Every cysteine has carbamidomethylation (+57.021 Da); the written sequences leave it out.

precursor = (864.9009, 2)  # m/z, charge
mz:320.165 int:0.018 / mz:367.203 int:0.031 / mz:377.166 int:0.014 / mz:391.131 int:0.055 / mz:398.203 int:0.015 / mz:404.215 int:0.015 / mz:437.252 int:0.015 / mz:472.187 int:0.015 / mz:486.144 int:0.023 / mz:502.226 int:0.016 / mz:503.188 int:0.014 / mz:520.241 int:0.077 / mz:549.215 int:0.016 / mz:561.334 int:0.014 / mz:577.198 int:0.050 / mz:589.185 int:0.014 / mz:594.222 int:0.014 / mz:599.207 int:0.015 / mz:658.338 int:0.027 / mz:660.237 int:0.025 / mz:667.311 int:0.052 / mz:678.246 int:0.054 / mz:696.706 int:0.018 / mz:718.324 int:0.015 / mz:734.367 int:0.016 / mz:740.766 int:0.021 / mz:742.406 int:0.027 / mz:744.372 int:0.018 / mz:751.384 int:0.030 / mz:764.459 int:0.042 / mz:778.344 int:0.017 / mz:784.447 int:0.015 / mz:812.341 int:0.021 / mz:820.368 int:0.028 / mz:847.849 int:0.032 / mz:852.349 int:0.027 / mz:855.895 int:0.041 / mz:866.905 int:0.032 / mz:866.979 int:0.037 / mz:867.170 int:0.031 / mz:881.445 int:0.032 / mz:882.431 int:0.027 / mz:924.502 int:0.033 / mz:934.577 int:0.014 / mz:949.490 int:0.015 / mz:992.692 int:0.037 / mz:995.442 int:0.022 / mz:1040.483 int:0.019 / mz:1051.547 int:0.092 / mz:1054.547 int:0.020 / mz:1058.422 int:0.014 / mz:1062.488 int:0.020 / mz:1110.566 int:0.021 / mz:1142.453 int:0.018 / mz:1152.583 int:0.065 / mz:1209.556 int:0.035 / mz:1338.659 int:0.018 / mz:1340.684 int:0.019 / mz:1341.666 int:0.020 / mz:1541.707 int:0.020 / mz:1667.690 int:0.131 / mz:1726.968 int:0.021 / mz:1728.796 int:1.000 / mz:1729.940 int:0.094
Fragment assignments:
520.241,y5
667.311,y6 +F
881.445,y7 +K[+86.0368]
1051.547,y9 +GL
1152.583,y10 +T
1338.659,y11 +W
734.367,y12(2+) +E
391.131,b3 +TCE
577.198,b4 +W
678.246,b5 +T
1062.488,b8 +GLK[+86.0368]
1209.556,b9 +F
502.226,y5-H2O
660.237,b5-H2O
549.215,a4
855.895,parent-H2O(2+)
1728.796,parent
Top hit: TCEWTGLK[+86.0368]FSNDGK
Assignment confidence: probable, 90%
Formula: C75H113N19O26S
Calculated mass: 1727.7825 Da
Precursor mass error: +2.8 ppm
Explained intensity: 58%
Bond coverage: 7 of 13
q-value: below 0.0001
Organism: Mus musculus
Precursor neutral mass: 1727.787 Da
Order taken from the database: T1-C2, G6-L7, S10-K14

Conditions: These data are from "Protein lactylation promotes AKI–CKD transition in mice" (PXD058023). Source species: Mus musculus. Conditions of this sample: material: kidney. Protease used: trypsin. Source instrument: timsTOF Pro. The software merged each recognised isotope cluster into one peak at charge 1.